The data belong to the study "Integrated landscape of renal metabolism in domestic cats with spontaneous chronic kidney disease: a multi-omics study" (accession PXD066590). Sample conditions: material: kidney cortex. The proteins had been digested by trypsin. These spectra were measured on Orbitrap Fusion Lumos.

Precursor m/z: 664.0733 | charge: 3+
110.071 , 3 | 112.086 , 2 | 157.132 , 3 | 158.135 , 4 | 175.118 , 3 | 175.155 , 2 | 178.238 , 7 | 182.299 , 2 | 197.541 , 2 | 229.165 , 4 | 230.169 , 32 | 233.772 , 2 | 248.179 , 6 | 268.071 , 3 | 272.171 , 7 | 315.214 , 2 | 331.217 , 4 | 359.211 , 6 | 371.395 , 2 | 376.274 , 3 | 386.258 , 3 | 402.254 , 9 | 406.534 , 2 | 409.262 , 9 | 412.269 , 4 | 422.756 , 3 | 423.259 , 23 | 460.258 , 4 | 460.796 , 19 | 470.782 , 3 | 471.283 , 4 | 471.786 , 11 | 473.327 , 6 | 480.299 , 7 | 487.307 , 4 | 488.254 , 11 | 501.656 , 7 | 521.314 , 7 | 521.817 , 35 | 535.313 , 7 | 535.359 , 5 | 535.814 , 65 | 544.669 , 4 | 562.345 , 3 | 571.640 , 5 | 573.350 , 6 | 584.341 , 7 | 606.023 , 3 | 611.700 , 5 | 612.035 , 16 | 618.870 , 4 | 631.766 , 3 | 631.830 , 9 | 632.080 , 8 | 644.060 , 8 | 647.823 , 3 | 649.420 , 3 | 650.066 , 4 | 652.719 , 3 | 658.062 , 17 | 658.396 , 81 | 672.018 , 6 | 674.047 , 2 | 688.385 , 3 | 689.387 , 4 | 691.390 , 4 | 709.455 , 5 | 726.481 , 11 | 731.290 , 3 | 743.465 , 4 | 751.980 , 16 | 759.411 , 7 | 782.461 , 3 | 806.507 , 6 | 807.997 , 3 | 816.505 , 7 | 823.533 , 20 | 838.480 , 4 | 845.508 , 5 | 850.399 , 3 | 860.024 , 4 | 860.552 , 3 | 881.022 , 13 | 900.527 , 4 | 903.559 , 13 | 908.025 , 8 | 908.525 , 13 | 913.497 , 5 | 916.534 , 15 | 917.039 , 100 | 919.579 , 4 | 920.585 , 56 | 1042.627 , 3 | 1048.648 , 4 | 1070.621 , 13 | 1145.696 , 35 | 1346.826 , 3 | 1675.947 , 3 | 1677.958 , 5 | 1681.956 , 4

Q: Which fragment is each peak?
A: 175.12 (y1), 272.17 (y2), 315.21 (y3++), 726.48 (y4), 823.53 (y5), 412.27 (y5++), 920.59 (y6), 460.80 (y6++), 1048.65 (y7), 1145.70 (y8), 573.35 (y8++), 751.98 (y9++), 501.66 (y9+++), 816.51 (y10++), 544.67 (y10+++), 359.21 (b1), 488.25 (b2), 845.51 (b3), 423.26 (b3++), 471.79 (b4++), 1070.62 (b5), 535.81 (b5++), 584.34 (b6++), 860.02 (b9++), 709.46 (y4-NH3), 806.51 (y5-NH3), 903.56 (y6-NH3), 743.47 (y9-NH3++), 331.22 (a1), 460.26 (a2), 1042.63 (a5), 658.06 (prec-H2O+++), 658.40 (prec-NH3+++), 487.31 (internal-EK(tmt)), 649.42 (internal-PPPK(tmt)), 112.09 (immonium R-NH3), 230.17 (tag ion)

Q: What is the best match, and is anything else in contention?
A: (tmt)-EEK(tmt)PQPPPK(tmt)PR
Conf.: confident